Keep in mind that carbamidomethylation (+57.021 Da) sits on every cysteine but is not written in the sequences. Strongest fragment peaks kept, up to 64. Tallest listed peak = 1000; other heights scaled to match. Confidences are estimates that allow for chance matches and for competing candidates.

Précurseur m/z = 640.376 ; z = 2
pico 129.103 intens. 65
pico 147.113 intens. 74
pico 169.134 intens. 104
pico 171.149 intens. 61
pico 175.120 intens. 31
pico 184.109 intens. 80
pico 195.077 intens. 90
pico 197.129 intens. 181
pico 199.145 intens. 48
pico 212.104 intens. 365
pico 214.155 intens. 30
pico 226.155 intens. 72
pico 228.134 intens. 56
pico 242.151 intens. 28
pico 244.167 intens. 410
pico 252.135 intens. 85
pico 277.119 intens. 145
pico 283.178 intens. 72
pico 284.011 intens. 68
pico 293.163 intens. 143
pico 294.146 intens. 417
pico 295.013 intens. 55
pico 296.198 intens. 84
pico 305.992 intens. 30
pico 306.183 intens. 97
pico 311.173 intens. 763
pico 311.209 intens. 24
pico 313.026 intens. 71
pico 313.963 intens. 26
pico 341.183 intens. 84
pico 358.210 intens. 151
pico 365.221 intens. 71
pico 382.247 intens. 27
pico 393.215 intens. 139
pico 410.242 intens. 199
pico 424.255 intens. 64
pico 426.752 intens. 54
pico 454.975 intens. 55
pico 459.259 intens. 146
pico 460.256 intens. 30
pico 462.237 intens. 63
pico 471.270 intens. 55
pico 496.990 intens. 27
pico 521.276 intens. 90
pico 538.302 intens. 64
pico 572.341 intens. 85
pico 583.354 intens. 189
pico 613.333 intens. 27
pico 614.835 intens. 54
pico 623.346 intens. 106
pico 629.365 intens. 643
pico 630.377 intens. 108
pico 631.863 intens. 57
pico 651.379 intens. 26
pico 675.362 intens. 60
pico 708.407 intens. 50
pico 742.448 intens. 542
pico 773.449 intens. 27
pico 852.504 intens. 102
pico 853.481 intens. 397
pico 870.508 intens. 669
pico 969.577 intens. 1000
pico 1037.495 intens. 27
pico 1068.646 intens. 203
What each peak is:
147.113 y1 +K
244.167 y2 +P
358.210 y3 +N
459.259 y4 +T
572.341 y5 +L
629.365 y6 +G
742.448 y7 +L
870.508 y8 +Q
969.577 y9 +V
1068.646 y10 +V
583.354 y11^2 +P
212.104 b2 +NP
311.173 b3 +V
410.242 b4 +V
538.302 b5 +Q
708.407 b7 +LG
129.103 y1-H2O
226.155 y2-H2O
341.183 y3-NH3
306.183 y6-H2O^2
852.504 y8-H2O
853.481 y8-NH3
426.752 y8-H2O^2
195.077 b2-NH3
293.163 b3-H2O
294.146 b3-NH3
393.215 b4-NH3
521.276 b5-NH3
184.109 a2
283.178 a3
382.247 a4
631.863 prec-NH3^2
169.134 PV-CO internal
171.149 VV-CO internal
197.129 PV internal
199.145 VV internal
214.155 QL-CO internal
228.134 VQ internal
242.151 QL internal
296.198 PVV internal
424.255 PVVQ internal
Suggested sequence: NPVVQLGLTNPK 99%
Monoisotopic mass: 1278.7296 Da; Share of listed intensity explained: 87%; Bonds covered: 11 of 11; Protein match: Ubiquitin-associated domain-containing protein 1 (UBAC1, Q9BSL1); Position in protein: 353-364; Species: Homo sapiens; Neutral mass: 1278.737 Da; Stretches of unproven order: none

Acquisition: Species: Homo sapiens. Fragmented by HCD.